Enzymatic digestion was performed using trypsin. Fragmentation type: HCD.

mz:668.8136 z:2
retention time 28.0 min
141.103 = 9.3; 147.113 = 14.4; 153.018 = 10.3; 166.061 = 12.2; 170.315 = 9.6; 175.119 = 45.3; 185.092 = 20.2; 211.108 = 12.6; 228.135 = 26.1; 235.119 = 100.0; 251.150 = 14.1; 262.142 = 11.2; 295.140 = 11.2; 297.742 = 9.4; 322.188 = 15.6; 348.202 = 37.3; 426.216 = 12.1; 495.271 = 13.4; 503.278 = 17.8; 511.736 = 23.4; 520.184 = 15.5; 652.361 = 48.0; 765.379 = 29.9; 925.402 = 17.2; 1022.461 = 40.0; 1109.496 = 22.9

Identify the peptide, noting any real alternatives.
INSPC[+57.0215]FDLQDK [0.99]

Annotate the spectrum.
ion	m/z
y1 +K	147.113
y2 +D	262.142
y4 +LQ	503.278
y6 +FD	765.379
y7 +C[+57.0215]	925.402
y8 +P	1022.461
y8 2+	511.736
y9 +S	1109.496
b2 +IN	228.135
b2-NH3	211.108
internal PC[+57.0215]FD	520.184

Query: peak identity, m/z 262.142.
m/z 262.142 is assigned as y2, that is, the last 2 residues (DK), charge 1+.

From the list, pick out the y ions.
y1, y2, y4, y6, y7, y8 and y9.